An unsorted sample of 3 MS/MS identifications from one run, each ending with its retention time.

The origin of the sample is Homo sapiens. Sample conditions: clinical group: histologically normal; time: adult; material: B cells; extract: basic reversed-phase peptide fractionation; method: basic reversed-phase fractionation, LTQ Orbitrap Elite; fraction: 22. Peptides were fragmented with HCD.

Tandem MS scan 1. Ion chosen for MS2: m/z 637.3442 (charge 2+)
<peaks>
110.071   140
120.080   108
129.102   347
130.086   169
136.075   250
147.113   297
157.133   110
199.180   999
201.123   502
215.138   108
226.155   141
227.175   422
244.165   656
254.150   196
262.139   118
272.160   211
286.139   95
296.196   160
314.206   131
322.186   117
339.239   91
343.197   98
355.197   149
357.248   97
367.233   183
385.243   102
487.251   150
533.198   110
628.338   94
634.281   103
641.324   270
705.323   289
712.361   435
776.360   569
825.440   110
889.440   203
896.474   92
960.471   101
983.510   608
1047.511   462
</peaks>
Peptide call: ILSAIAAM(+15.99)NEPK (prob. 99%)
Fragment ions:
m/z 129.102: y1-H2O
m/z 130.086: y1-NH3
m/z 147.113: y1
m/z 199.180: a2
m/z 201.123: internal LS
m/z 226.155: y2-H2O
m/z 227.175: b2
m/z 244.165: y2
m/z 254.150: internal LSA-H2O
m/z 272.160: internal LSA
m/z 296.196: b3-H2O
m/z 314.206: b3
m/z 343.197: internal SAIA
m/z 355.197: y3-H2O
m/z 357.248: a4
m/z 367.233: b4-H2O
m/z 385.243: b4
m/z 487.251: y4
m/z 628.338: precursor-H2O++
m/z 634.281: y5
m/z 641.324: y6-CH4SO
m/z 705.323: y6
m/z 712.361: y7-CH4SO
m/z 776.360: y7
m/z 825.440: y8-CH4SO
m/z 889.440: y8
m/z 960.471: y9
m/z 983.510: y10-CH4SO
m/z 1047.511: y10
Retention time: 41.2 min

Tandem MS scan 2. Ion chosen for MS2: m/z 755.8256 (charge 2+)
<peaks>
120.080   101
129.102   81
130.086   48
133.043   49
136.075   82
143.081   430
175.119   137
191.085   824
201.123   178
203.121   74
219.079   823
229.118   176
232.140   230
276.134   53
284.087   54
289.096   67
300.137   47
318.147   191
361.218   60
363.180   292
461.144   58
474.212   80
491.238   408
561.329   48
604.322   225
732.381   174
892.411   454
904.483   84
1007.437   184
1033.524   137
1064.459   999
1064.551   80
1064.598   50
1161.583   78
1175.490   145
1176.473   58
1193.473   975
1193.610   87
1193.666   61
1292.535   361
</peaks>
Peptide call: SMVEGDC(+57.02)QIQMGR (prob. 99%)
Fragment ions:
m/z 133.043: imm. C(cam)
m/z 175.119: y1
m/z 191.085: a2
m/z 201.123: internal VE-CO
m/z 219.079: b2
m/z 229.118: internal VE
m/z 232.140: y2
m/z 289.096: internal C(+57.02)Q
m/z 300.137: b3-H2O
m/z 318.147: b3
m/z 363.180: y3
m/z 461.144: internal GDC(+57.02)Q
m/z 474.212: y4-NH3
m/z 491.238: y4
m/z 604.322: y5
m/z 732.381: y6
m/z 892.411: y7
m/z 1007.437: y8
m/z 1064.459: y9
m/z 1175.490: y10-H2O
m/z 1176.473: y10-NH3
Retention time: 42.3 min

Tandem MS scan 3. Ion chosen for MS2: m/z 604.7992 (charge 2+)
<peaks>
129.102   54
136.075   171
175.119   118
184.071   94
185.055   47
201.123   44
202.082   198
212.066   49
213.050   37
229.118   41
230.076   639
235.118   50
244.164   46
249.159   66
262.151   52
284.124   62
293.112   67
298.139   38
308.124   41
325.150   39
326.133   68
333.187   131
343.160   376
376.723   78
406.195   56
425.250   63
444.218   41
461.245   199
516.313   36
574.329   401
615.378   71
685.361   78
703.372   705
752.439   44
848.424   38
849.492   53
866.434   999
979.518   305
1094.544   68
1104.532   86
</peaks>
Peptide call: NDLYELQASR (prob. 99%)
Fragment ions:
m/z 136.075: imm. Y
m/z 175.119: y1
m/z 201.123: internal DL-CO
m/z 202.082: a2
m/z 212.066: b2-H2O
m/z 213.050: b2-NH3
m/z 229.118: internal DL
m/z 230.076: b2
m/z 262.151: y2
m/z 293.112: internal YE
m/z 325.150: b3-H2O
m/z 326.133: b3-NH3
m/z 333.187: y3
m/z 343.160: b3
m/z 406.195: internal LYE
m/z 444.218: y4-NH3
m/z 461.245: y4
m/z 574.329: y5
m/z 685.361: y6-H2O
m/z 703.372: y6
m/z 848.424: y7-H2O
m/z 866.434: y7
m/z 979.518: y8
m/z 1094.544: y9
Retention time: 44.1 min